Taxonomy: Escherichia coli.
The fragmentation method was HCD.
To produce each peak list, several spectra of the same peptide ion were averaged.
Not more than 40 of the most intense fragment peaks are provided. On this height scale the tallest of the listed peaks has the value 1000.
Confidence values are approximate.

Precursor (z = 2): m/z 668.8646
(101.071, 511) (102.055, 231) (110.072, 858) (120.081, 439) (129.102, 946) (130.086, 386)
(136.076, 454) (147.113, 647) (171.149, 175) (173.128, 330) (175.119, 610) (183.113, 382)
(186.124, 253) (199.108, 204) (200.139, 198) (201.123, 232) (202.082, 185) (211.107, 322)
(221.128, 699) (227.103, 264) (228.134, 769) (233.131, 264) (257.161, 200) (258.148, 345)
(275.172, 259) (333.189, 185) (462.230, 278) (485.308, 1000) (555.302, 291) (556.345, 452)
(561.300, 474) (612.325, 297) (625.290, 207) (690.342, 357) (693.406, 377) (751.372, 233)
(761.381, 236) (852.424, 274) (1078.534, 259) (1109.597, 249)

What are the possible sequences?
LNSSELHAPLQK
Confidence: 0.99

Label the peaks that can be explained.
mz,ion
485.308,y4
129.102,y1-H2O
110.072,Imm-H
228.134,b2
147.113,y1
101.071,Imm-Q
556.345,y5
130.086,y1-NH3
693.406,y6
258.148,y2-NH3
211.107,b2-NH3
612.325,y11^2
555.302,y10^2
852.424,b8
275.172,y2
1109.597,y10
102.055,Imm-E
257.161,y2-H2O
200.139,a2
202.082,int(NS)

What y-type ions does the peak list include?
y1, y2, y4, y5, y6, y10 and y11.

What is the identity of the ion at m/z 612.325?
The signal at m/z 612.325 is annotated y11^2: the last 11 residues (NSSELHAPLQK), charge 2+.

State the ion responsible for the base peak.
Ion y4 is the peak at m/z 485.308: the last 4 residues (PLQK), charge 1+.